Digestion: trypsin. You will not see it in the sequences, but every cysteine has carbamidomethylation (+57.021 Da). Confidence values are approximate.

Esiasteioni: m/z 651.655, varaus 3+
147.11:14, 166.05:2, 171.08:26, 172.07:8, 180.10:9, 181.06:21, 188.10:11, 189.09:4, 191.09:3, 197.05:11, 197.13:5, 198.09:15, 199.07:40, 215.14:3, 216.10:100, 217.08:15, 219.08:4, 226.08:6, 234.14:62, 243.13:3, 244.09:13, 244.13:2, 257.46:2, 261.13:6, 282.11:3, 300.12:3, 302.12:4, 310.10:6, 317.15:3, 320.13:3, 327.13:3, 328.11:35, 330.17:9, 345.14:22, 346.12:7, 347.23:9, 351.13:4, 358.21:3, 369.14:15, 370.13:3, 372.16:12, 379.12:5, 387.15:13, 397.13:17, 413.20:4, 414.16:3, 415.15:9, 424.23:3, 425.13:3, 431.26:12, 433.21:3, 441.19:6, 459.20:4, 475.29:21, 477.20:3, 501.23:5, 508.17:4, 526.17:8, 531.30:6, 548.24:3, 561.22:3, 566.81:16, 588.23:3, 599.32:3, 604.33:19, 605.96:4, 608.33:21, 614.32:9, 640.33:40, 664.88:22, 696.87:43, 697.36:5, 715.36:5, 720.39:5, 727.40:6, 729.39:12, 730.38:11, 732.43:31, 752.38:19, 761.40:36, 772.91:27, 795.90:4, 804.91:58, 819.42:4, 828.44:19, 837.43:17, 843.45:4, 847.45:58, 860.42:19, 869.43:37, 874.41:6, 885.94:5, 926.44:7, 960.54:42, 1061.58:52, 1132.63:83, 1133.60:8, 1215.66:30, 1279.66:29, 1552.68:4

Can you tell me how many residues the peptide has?
18 amino acid residues.

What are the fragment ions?
- b2, 216.10
- y11, 1132.63
- y2, 234.14
- y15++, 804.91
- y8, 847.45
- y10, 1061.58
- y13++, 696.87
- y9, 960.54
- b2-NH3, 199.07
- y12++, 640.33
- y16++, 869.43
- y14++, 761.40
- b3-NH3, 328.11
- y7, 732.43
- y12-CH4SO, 1215.66
- y12, 1279.66
- y15-CH4SO++, 772.91
- y13-CH4SO++, 664.88
- b3, 345.14
- y12-CH4SO++, 608.33
- y5, 475.29
- y6, 604.33
- y14-H2O++, 752.38
- y16-CH4SO++, 837.43
- y11++, 566.81
- b2-H2O, 198.09
- int(ES), 217.08
- y1, 147.11
- int(NE), 244.09
- y14-CH4SO++, 729.39
- a2, 188.10
- y3, 347.23
- int(SEI), 330.17
- b4-NH3, 415.15
- int(ESE), 346.12
- y10++, 531.30
- int(NE-H2O), 226.08
- int(IM(ox)), 261.13
- int(TI-H2O), 197.13
- int(ES-CO), 189.09
- int(M(ox)A), 219.08
- int(M(ox)AT-H2O), 302.12
- y15-H2O++, 795.90
- int(IM(ox)AT), 433.21
- int(EI), 243.13
- a3, 317.15
- y8++, 424.23
- int(M(ox)AT), 320.13
- b3-H2O, 327.13
- int(SEIM(ox)), 477.20
- b4-H2O, 414.16
- y7-NH3++, 358.21
- b5, 561.22
- int(TI), 215.14
- int(DK), 244.13

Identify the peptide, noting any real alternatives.
* TNESEIM(ox)ATIDKEGAISK, probability 99%